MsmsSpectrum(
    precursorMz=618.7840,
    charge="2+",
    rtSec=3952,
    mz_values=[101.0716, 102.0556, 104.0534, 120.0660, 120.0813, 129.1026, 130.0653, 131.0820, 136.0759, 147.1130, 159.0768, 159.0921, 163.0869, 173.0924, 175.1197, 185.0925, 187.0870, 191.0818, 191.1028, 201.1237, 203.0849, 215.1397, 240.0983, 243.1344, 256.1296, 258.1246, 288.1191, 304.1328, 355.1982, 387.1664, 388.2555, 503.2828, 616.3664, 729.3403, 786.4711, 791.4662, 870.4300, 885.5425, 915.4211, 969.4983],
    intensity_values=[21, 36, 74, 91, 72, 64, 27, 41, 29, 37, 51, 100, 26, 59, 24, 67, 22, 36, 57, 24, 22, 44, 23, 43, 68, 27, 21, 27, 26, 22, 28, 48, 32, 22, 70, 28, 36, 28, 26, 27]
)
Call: SAEQLEAWMAT (prob. 0.99)
PTMs: none
Formula: C53H81N13O19S
Theoretical neutral mass: 1235.5492 Da
Precursor error: +3.4 ppm
Matched intensity: 40%
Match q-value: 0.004
Order not fixed by the main ion series: S1-A2, Q4-A7
Identified fragments: y_1 +T at 120.0660; y_2 +A at 191.1028; b_2 +SA at 159.0768; b_3 +E at 288.1191; b_7 at 729.3403; b_8 +W at 915.4211; y_1-H2O at 102.0556; y_2-H2O at 173.0924; y_3-H2O at 304.1328; a_2 at 131.0820; internal EAW at 387.1664; Q immonium at 101.0716; M immonium at 104.0534; W immonium at 159.0921

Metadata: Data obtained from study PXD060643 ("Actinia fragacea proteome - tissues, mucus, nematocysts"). Organism of origin: Actinia fragacea. Recorded for this sample: extract: SDT buffer protein extract, trypsin digest. Enzyme: trypsin. Instrument and fragmentation method: Q Exactive HF, HCD.